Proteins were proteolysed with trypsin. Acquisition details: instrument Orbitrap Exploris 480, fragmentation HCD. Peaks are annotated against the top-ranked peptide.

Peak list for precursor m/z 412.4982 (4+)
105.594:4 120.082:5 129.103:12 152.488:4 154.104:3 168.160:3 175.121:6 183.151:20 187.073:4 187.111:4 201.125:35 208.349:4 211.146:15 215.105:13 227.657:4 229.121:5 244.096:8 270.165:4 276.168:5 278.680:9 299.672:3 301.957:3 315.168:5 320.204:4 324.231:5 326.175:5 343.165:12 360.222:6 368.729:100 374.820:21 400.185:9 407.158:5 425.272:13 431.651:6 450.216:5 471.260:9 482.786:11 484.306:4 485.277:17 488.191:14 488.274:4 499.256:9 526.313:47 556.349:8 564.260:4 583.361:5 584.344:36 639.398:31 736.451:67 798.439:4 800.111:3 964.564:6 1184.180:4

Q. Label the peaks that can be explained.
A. 175.121 (y1), 183.151 (internal LP-CO), 187.073 (internal DA), 187.111 (internal VD-CO), 201.125 (internal DL-CO), 211.146 (internal LP), 215.105 (internal VD), 229.121 (internal DL), 244.096 (internal DAG), 276.168 (y2), 315.168 (internal KDA), 320.204 (y5++), 324.231 (internal LPL), 326.175 (internal DLP), 343.165 (internal DAGV), 368.729 (y6++), 425.272 (y7++), 482.786 (y8++), 485.277 (b5), 526.313 (y4), 556.349 (a6), 584.344 (b6), 639.398 (y5), 736.451 (y6), 798.439 (b8), 964.564 (y8)

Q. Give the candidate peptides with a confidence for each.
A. LKDAGVVDLPLLHTR (very strong, 99%)